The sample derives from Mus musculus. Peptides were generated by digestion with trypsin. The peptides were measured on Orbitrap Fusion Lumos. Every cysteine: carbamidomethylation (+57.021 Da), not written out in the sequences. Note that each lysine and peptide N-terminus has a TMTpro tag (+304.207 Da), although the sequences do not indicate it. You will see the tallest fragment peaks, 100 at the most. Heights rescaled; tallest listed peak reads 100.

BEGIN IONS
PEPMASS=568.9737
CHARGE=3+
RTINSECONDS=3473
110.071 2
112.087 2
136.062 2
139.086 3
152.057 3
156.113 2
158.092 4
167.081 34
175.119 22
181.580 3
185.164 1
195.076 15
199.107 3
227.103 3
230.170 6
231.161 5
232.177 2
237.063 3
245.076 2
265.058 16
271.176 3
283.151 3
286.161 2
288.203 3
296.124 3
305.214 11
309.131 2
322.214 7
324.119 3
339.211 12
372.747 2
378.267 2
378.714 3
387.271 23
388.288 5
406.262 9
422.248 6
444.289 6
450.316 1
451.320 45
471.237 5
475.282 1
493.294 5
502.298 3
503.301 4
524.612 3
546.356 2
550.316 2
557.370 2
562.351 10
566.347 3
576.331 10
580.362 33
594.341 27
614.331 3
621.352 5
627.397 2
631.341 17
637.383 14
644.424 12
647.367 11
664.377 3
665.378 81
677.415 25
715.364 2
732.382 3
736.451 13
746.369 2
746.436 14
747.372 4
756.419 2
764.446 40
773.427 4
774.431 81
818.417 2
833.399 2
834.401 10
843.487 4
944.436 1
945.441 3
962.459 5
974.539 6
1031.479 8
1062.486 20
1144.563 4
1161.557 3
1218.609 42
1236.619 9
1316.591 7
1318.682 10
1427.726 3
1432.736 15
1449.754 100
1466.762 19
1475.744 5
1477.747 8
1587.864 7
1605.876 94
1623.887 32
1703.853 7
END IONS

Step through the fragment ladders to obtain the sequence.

Neutral mass 1703.899 Da (precursor m/z 568.9737, 3+).

y ions, from the C-terminus, starting at water plus a proton (19.018):
y1 451.320: +432.302 = K(+304.21)
y2 580.362: +129.042 = E
y3 677.415: +97.053 = P
Last y -> MH+ (whole peptide): 1027.49 = a gap of unknown composition

b ions in order from the N-terminus, measured from a proton (1.007):
b1 406.262: +405.255 = T with the terminal +304.21
b2 493.294: +87.032 = S
b3 594.341: +101.047 = T
b4 665.378: +71.037 = A
b5 764.446: +99.068 = V

b 764.446 plus y 677.415 differs from the neutral mass plus two protons by 264.05 = a gap of unknown composition

From these steps alone: TSTAV{264.05}PEK.

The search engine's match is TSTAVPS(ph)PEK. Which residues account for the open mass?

264.05 = PS(ph) (calculated 264.051)
Peptide mass: 1703.899 Da (calculated).

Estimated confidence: 0.99
Fragment assignments:
ion	m/z
tag ion	305.214
y3 2+	339.211
a1	378.267
b1	406.262
y5-H3PO4 2+	422.248
y1	451.320
y5 2+	471.237
b2-H2O	475.282
b2	493.294
y2-H2O	562.351
a3	566.347
b3-H2O	576.331
y2	580.362
b3	594.341
a4	637.383
b4-H2O	647.367
b4	665.378
y3	677.415
a5	736.451
b5-H2O	746.436
b5	764.446
b6-H2O	843.487